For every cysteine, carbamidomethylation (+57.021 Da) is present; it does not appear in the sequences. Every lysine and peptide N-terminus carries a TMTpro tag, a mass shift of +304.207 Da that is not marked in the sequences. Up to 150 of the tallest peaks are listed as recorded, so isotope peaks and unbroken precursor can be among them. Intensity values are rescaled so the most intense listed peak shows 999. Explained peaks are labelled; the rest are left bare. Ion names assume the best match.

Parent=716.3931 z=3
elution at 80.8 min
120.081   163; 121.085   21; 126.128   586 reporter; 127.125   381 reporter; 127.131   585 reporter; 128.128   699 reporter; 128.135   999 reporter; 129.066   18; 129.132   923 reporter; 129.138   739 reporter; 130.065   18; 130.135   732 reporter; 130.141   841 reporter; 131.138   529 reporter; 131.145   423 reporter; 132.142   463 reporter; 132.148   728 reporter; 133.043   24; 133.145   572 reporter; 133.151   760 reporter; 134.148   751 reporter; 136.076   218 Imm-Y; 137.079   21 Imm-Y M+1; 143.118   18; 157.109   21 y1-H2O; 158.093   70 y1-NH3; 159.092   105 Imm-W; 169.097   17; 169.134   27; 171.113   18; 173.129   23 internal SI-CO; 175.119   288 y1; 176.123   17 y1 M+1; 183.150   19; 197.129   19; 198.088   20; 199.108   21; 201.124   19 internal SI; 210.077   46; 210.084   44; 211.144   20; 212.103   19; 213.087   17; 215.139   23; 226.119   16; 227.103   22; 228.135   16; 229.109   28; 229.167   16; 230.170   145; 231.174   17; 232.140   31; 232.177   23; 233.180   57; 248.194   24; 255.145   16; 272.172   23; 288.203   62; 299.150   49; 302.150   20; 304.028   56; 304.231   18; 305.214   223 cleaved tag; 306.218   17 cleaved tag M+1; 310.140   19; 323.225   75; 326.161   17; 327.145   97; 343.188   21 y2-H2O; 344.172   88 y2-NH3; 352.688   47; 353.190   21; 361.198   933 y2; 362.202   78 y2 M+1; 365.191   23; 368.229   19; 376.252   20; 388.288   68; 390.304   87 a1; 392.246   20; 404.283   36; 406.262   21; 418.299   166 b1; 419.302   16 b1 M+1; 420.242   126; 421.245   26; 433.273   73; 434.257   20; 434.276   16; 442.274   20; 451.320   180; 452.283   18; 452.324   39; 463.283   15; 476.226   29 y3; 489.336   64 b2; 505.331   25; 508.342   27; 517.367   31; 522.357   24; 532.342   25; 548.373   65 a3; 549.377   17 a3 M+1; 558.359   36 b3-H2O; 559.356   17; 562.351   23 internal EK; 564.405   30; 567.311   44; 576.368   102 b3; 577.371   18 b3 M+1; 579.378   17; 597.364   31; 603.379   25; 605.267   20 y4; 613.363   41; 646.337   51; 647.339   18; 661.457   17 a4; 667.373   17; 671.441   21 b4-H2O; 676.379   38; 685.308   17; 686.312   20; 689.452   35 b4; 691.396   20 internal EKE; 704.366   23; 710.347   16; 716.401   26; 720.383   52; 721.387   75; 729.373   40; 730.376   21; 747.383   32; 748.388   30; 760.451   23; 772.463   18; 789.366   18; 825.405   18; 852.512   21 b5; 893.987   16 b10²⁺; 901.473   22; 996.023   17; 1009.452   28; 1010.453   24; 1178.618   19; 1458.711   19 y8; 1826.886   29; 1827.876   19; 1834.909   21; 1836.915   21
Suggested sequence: LASIYEKEEDWR
ID confidence: 99%
Modifications: only the fixed ones | Elemental formula: C85[13C]14H153N19[15N]4O29 | Precursor mass error: +0.9 ppm | Explained intensity: 80% | Bond coverage: 9 of 11 | Source protein: COP9 signalosome complex subunit 4 (Cops4, Q68FS2) | Order not fixed by the main ion series: E6-E8

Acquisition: The sample was obtained from Rattus norvegicus. Recorded for this sample: strain: Wistar (RjHan:WI), male; material: liver; fraction: 2. Protease for the digest: trypsin. Note that the data were acquired on Q Exactive HF with HCD fragmentation.